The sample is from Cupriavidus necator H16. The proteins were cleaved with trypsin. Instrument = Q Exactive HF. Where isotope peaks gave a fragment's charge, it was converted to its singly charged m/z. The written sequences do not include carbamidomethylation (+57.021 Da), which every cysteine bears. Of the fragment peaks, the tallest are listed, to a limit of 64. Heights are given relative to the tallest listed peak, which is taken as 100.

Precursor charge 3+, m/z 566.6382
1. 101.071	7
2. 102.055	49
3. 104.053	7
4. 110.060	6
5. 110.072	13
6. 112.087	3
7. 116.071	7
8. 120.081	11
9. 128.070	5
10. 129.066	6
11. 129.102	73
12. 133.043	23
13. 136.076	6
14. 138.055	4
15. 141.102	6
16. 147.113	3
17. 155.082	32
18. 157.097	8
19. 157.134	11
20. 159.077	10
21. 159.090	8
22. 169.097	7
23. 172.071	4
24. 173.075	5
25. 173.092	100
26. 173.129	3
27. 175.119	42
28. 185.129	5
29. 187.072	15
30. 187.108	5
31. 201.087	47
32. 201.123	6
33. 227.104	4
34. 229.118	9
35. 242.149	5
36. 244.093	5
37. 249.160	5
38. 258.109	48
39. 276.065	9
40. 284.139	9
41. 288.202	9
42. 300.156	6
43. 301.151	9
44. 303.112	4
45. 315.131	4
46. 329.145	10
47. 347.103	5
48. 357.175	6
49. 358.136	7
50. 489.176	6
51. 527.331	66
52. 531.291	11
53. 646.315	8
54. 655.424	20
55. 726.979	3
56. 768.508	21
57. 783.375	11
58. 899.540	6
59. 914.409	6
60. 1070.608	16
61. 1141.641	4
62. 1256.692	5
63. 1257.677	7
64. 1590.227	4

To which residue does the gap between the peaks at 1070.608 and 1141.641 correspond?
A difference of 71.033 is observed; it matches alanine (A), residue mass 71.037.

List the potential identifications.
AEGAIDAGNMLKPALAR 0.98

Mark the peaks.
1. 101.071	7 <int(GA-CO)>
2. 102.055	49 <imm E>
3. 104.053	7 <imm M>
4. 110.060	6 <?>
5. 110.072	13 <?>
6. 112.087	3 <imm R-NH3>
7. 116.071	7 <?>
8. 120.081	11 <?>
9. 128.070	5 <?>
10. 129.066	6 <int(GA)>
11. 129.102	73 <?>
12. 133.043	23 <?>
13. 136.076	6 <?>
14. 138.055	4 <?>
15. 141.102	6 <int(PA-CO)>
16. 147.113	3 <?>
17. 155.082	32 <?>
18. 157.097	8 <?>
19. 157.134	11 <int(AI-CO)>
20. 159.077	10 <int(EG-CO)>
21. 159.090	8 <?>
22. 169.097	7 <int(PA)>
23. 172.071	4 <int(GN)>
24. 173.075	5 <?>
25. 173.092	100 <a2+>
26. 173.129	3 <?>
27. 175.119	42 <y1+>
28. 185.129	5 <int(AI)>
29. 187.072	15 <int(EG)>
30. 187.108	5 <?>
31. 201.087	47 <b2+>
32. 201.123	6 <int(ID-CO)>
33. 227.104	4 <?>
34. 229.118	9 <int(ID)>
35. 242.149	5 <int(GAI)>
36. 244.093	5 <int(DAG)>
37. 249.160	5 <?>
38. 258.109	48 <b3+>
39. 276.065	9 <?>
40. 284.139	9 <?>
41. 288.202	9 <?>
42. 300.156	6 <int(AID)>
43. 301.151	9 <a4+>
44. 303.112	4 <int(GNM)>
45. 315.131	4 <?>
46. 329.145	10 <b4+>
47. 347.103	5 <?>
48. 357.175	6 <int(GAID)>
49. 358.136	7 <int(DAGN)>
50. 489.176	6 <?>
51. 527.331	66 <y5+>
52. 531.291	11 <?>
53. 646.315	8 <?>
54. 655.424	20 <y6+>
55. 726.979	3 <?>
56. 768.508	21 <y7+>
57. 783.375	11 <?>
58. 899.540	6 <y8+>
59. 914.409	6 <?>
60. 1070.608	16 <y10+>
61. 1141.641	4 <y11+>
62. 1256.692	5 <y12+>
63. 1257.677	7 <?>
64. 1590.227	4 <?>

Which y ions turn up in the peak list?
y1, y5, y6, y7, y8, y10, y11 and y12.

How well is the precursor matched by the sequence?
A theoretical m/z of 566.6383 puts the error at -0.2 ppm.